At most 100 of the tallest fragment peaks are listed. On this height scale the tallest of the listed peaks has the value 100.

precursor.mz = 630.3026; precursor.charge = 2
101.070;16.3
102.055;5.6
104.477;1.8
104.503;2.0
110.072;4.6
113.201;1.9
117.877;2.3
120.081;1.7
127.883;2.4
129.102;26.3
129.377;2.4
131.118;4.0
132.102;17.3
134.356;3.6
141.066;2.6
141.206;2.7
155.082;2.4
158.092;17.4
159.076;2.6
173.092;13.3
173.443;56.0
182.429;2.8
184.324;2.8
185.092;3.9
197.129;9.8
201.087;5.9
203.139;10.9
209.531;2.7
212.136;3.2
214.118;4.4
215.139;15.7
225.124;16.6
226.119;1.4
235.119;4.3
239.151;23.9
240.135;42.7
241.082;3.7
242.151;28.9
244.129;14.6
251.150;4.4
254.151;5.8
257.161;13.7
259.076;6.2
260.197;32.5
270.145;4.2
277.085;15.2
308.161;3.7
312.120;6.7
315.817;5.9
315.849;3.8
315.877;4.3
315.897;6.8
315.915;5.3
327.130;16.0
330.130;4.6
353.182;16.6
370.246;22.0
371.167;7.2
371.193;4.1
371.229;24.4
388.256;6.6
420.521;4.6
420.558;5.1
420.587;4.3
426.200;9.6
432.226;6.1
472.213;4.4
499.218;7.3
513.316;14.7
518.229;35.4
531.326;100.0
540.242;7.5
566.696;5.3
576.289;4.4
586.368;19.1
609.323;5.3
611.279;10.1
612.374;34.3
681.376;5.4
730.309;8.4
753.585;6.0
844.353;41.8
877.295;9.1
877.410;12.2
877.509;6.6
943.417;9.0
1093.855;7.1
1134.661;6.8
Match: LQM[Oxidation]EPDNVNAL - 98%
Modified residues: oxidation on M3 | Molecular formula: C52H86N14O20S | Calculated mass: 1258.5864 Da | Explained intensity: 19% | Cleavages seen: 7 of 10 | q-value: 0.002 | From protein: DnaJ homolog subfamily C member 3 (DNAJC3, Q13217) | Residues: 333-343 | Precursor neutral mass: 1258.591 Da
Matched peaks: imm. Q = 101.070 | imm. E = 102.055 | y1 = 132.102 | y2 = 203.139 | b2-NH3 = 225.124 | b2 = 242.151 | b4 = 518.229 | b6 = 730.309 | b7 = 844.353 | b8 = 943.417

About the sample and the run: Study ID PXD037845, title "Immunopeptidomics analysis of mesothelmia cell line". The biological material was derived from Homo sapiens. The peptides were measured without protease digestion. The measurements were made on Orbitrap Fusion.